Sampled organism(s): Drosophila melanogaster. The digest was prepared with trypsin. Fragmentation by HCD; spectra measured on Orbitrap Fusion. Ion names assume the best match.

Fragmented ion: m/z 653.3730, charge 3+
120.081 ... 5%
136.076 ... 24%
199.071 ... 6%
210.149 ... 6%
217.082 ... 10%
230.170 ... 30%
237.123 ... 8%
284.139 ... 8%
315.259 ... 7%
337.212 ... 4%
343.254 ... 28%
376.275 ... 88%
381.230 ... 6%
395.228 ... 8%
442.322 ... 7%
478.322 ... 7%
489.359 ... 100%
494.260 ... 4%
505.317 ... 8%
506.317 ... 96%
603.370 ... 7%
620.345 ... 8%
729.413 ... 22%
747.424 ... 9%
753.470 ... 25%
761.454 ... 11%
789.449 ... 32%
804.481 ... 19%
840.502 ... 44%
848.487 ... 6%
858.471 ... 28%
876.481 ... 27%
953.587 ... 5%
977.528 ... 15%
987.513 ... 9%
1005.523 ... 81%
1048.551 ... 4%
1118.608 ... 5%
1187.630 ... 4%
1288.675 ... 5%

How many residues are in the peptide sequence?
It contains 12 residues.

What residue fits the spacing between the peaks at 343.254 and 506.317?
The peaks are 163.063 apart, matching tyrosine (Y) with residue mass 163.063.

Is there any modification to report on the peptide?
Yes, the following: a TMT 6/10/11-plex tag on the N-terminus and a TMT 6/10/11-plex tag on K12.

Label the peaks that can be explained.
* 376.275 = y1
* 489.359 = y2
* 753.470 = y4
* 840.502 = y5
* 953.587 = y6
* 343.254 = b1
* 506.317 = b2
* 603.370 = b3
* 789.449 = b4
* 876.481 = b5
* 1005.523 = b6
* 1118.608 = b7
* 858.471 = b5-H2O
* 987.513 = b6-H2O
* 1187.630 = b8-H2O
* 1288.675 = b9-H2O
* 315.259 = a1
* 478.322 = a2
* 761.454 = a4
* 848.487 = a5
* 977.528 = a6
* 199.071 = internal-SE-H2O
* 217.082 = internal-SE
* 284.139 = internal-PW
* 136.076 = immonium Y
* 230.170 = whole tag

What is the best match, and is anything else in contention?
[TMT6plex]-LYPWSEISTYIK[TMT6plex]
Estimated probability: 99%

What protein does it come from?
Cytoplasmic aconitate hydratase (Irp-1A, Q9NFX3), residues 646 to 657.

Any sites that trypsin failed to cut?
Zero.

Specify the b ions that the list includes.
b1, b2, b3, b4, b5, b6 and b7.

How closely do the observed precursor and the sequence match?
The deviation from the calculated m/z of 653.3728 is +0.3 ppm.